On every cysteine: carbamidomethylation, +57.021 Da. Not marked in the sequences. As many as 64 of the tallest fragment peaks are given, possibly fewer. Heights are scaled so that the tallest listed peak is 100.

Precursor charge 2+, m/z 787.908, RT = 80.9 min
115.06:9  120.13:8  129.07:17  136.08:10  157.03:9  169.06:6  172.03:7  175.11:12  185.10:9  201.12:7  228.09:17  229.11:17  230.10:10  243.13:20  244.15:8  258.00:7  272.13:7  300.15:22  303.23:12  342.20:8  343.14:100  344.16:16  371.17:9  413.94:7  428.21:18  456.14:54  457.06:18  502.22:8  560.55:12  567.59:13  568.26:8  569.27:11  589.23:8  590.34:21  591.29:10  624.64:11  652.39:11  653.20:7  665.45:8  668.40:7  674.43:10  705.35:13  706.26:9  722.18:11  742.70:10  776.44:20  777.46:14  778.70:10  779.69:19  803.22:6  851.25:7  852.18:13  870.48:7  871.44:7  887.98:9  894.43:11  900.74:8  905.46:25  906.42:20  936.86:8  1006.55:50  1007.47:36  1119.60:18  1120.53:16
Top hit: (+43.01)-AIDILTEADASEKR
Posterior probability: 0.90
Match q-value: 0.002; From protein: Transcription termination/antitermination protein NusA (nusA, A0A7Y7URZ5)
Peak assignments:
115.06:9 [b1]  120.13:8 [unassigned]  129.07:17 [unassigned]  136.08:10 [unassigned]  157.03:9 [y1-18]  169.06:6 [unassigned]  172.03:7 [unassigned]  175.11:12 [y1]  185.10:9 [unassigned]  201.12:7 [unassigned]  228.09:17 [b2]  229.11:17 [unassigned]  230.10:10 [unassigned]  243.13:20 [unassigned]  244.15:8 [unassigned]  258.00:7 [unassigned]  272.13:7 [unassigned]  300.15:22 [unassigned]  303.23:12 [y2]  342.20:8 [unassigned]  343.14:100 [b3]  344.16:16 [unassigned]  371.17:9 [unassigned]  413.94:7 [unassigned]  428.21:18 [a4]  456.14:54 [b4]  457.06:18 [b4 13C]  502.22:8 [unassigned]  560.55:12 [y10^2]  567.59:13 [unassigned]  568.26:8 [unassigned]  569.27:11 [b5]  589.23:8 [unassigned]  590.34:21 [y5]  591.29:10 [y5 13C]  624.64:11 [unassigned]  652.39:11 [b6-18]  653.20:7 [unassigned]  665.45:8 [y12-18^2]  668.40:7 [unassigned]  674.43:10 [y12^2]  705.35:13 [y6]  706.26:9 [unassigned]  722.18:11 [unassigned]  742.70:10 [unassigned]  776.44:20 [y7]  777.46:14 [unassigned]  778.70:10 [unassigned]  779.69:19 [unassigned]  803.22:6 [unassigned]  851.25:7 [unassigned]  852.18:13 [unassigned]  870.48:7 [b8]  871.44:7 [unassigned]  887.98:9 [unassigned]  894.43:11 [unassigned]  900.74:8 [unassigned]  905.46:25 [y8]  906.42:20 [unassigned]  936.86:8 [unassigned]  1006.55:50 [y9]  1007.47:36 [y9 13C]  1119.60:18 [y10]  1120.53:16 [y10 13C]

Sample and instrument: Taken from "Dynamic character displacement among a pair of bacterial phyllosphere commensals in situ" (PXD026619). The study covers Rhizobium sp. Leaf68 and Sphingomonas sp. Leaf257. Proteolysis was carried out with trypsin. Recorded with HCD fragmentation (instrument: Orbitrap Fusion). Fragment tolerance: 0.5 m/z.